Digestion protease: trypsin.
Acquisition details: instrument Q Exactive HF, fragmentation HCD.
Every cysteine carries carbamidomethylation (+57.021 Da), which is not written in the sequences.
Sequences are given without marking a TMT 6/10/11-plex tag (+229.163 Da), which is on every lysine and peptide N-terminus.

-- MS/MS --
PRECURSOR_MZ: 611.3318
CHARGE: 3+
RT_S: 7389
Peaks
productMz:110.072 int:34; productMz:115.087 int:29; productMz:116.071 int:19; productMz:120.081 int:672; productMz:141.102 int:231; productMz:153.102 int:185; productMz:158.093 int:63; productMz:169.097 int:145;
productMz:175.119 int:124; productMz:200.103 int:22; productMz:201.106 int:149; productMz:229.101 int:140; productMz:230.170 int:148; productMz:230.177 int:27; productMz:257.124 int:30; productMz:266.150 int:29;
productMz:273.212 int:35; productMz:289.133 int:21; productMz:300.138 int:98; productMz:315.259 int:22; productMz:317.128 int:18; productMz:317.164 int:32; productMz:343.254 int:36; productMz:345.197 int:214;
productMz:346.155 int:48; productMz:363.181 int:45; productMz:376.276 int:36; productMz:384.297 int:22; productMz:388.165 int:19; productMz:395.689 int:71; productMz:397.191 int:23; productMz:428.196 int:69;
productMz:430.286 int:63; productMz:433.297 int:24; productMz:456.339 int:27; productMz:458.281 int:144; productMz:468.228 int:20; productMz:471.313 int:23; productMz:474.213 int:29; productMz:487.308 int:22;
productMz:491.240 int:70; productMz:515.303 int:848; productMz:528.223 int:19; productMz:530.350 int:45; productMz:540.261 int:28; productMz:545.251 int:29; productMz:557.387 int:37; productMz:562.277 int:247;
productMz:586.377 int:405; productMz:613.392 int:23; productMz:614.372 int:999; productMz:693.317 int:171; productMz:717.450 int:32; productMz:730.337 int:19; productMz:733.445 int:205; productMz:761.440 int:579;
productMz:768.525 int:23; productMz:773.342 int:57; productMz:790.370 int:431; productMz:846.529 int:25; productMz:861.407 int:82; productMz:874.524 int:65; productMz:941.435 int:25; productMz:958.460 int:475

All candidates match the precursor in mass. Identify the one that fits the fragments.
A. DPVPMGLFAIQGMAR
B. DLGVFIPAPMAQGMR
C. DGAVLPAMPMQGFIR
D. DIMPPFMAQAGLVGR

DLGVFIPAPMAQGMR, option B. b and y ions matched: 3 for A, 15 for B, 2 for C and 3 for D.

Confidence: 99%
Matched peaks: imm F (120.081) | int. PA-CO (141.102) | y1-NH3 (158.093) | int. PA (169.097) | y1 (175.119) | int. AQ (200.103) | int. PM-CO (201.106) | int. PM (229.101) | intact tag (230.170) | int. AQG (257.124) | int. PAP (266.150) | y2-NH3 (289.133) | int. APM (300.138) | int. QGM (317.128) | b1 (345.197) | y3-NH3 (346.155) | y3 (363.181) | int. MAQG (388.165) | y7^2 (395.689) | int. PAPM (397.191) | int. PMAQ (428.196) | a2 (430.286) | b2 (458.281) | int. PAPMA (468.228) | y4-NH3 (474.213) | a3 (487.308) | y4 (491.240) | b3 (515.303) | y5-NH3 (545.251) | y5 (562.277) | a4 (586.377) | b4 (614.372) | y6 (693.317) | a5 (733.445) | b5 (761.440) | y7-NH3 (773.342) | y7 (790.370) | a6 (846.529) | y8 (861.407) | b6 (874.524) | y9-NH3 (941.435) | y9 (958.460)